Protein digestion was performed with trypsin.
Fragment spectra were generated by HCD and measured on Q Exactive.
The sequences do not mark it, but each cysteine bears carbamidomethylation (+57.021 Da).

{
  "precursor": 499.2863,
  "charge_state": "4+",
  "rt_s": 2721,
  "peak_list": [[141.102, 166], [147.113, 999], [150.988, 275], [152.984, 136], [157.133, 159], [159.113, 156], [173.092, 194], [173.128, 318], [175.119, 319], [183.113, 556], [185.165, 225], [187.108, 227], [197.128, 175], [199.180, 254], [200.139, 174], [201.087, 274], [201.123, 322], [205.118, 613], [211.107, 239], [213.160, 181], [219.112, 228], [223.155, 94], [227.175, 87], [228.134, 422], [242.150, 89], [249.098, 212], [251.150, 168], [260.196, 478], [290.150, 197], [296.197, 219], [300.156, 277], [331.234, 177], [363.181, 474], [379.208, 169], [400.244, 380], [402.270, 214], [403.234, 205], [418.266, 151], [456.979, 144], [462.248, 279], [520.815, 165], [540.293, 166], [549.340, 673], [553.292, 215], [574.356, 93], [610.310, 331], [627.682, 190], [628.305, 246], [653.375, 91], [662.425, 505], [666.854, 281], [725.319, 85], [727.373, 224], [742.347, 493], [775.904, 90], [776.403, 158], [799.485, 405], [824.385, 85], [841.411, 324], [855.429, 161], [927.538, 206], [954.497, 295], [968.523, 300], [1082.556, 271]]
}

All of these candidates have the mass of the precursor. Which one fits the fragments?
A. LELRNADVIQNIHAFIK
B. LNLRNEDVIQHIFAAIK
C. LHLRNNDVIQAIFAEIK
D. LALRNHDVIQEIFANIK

Which one? B, LNLRNEDVIQHIFAAIK. Matching the b and y ions to the spectrum gives 3 for A, 15 for B, 4 for C and 3 for D.

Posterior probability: 0.99
What each peak is: 147.113: y1+; 200.139: a2+; 211.107: b2-NH3+; 228.134: b2+; 260.196: y2+; 290.150: internal FAA; 331.234: y3+; 379.208: internal IQH; 400.244: y7++; 402.270: y4+; 403.234: internal IFAA; 520.815: y9++; 549.340: y5+; 627.682: y16+++; 662.425: y6+; 666.854: b11++; 799.485: y7+; 855.429: b7+; 927.538: y8+; 954.497: b8+